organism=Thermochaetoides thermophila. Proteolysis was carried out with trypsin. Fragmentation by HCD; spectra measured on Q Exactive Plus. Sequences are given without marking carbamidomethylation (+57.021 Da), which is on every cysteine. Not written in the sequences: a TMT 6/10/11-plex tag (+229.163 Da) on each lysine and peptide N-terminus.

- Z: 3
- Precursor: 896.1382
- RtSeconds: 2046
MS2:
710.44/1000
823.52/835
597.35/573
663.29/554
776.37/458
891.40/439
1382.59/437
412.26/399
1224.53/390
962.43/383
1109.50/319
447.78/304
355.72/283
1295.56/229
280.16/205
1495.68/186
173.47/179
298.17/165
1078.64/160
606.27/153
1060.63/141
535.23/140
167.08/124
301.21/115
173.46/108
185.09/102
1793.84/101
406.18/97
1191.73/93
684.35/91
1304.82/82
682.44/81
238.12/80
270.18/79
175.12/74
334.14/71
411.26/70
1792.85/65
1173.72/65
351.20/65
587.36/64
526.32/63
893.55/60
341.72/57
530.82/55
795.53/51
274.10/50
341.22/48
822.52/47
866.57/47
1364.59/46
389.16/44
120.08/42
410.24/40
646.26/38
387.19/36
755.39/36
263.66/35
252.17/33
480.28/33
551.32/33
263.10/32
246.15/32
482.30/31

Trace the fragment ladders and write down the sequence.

The 3+ precursor at m/z 896.1382 corresponds to a neutral mass of 2685.393 Da.

y-ion ladder, read starting at the C-terminus, from H2O plus a proton (19.018):
y1 175.12: +156.10 = R
y2 246.15: +71.03 = A
y3 406.18: +160.03 = C(+57.02)
y4 535.23: +129.05 = E
y5 606.27: +71.04 = A
y6 663.29: +57.02 = G
y7 776.37: +113.08 = L/I
y8 891.40: +115.03 = D
y9 962.43: +71.03 = A
y10 1109.50: +147.07 = F
y11 1224.53: +115.03 = D
y12 1295.56: +71.03 = A
y13 1382.59: +87.03 = S
y14 1495.68: +113.09 = L/I
y ion 1792.85: +297.17 = a gap, not read here
Interval from the last y ion to the full peptide (MH+): 893.55 = a gap, not read here

b series (read from the N-terminus; start 1.007, a proton):
b1 301.21: +300.20 = A with the terminal +229.16
b3 526.32: +225.11 = a gap (could be P + Q, in either order)
b4 597.35: +71.03 = A
b5 710.44: +113.09 = L/I
b6 823.52: +113.08 = L/I
b ion 1078.64: +255.12 = a gap, not read here
b ion 1191.73: +113.09 = L/I
b ion 1304.82: +113.09 = L/I

b 823.52 plus y 1792.85 differs from the neutral mass plus two protons by 71.04 = A
b 1078.64 plus y 1792.85 differs from the neutral mass plus two protons by 184.08 = a gap (could be P + S, in either order)

Together the steps give A{225.11}ALLA{184.08}LLSADFADLGAECAR, with each open stretch written as its mass. Leu and Ile weigh the same, so both are written L.

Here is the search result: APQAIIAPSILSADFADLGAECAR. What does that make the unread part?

Gap 225.11 -> PQ (225.111)
Gap 184.08 -> PS (184.085)
Its calculated mass is 2685.400 Da, and the precursor gives 2685.393.

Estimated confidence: 0.99
Peak labels: immonium F at 120.08, PS-H2O internal at 167.08, y1 at 175.12, PS internal at 185.09, y2 at 246.15, DF internal at 263.10, SAD internal at 274.10, PSI-H2O internal at 280.16, PSI internal at 298.17, b1 at 301.21, ADF internal at 334.14, LSAD internal at 387.19, y3-NH3 at 389.16, y3 at 406.18, PQAI internal at 410.24, PSIL internal at 411.26, b3 at 526.32, y4 at 535.23, b4 at 597.35, y5 at 606.27, y6-NH3 at 646.26, y6 at 663.29, a5 at 682.44, b5 at 710.44, y7 at 776.37, a6 at 795.53, b6 at 823.52, y8 at 891.40, y9 at 962.43, b9-H2O at 1060.63, b9 at 1078.64, y10 at 1109.50, b10-H2O at 1173.72, b10 at 1191.73, y11 at 1224.53, y12 at 1295.56, b11 at 1304.82, y13-H2O at 1364.59, y13 at 1382.59, y14 at 1495.68, y17 at 1792.85, y17 isotope at 1793.84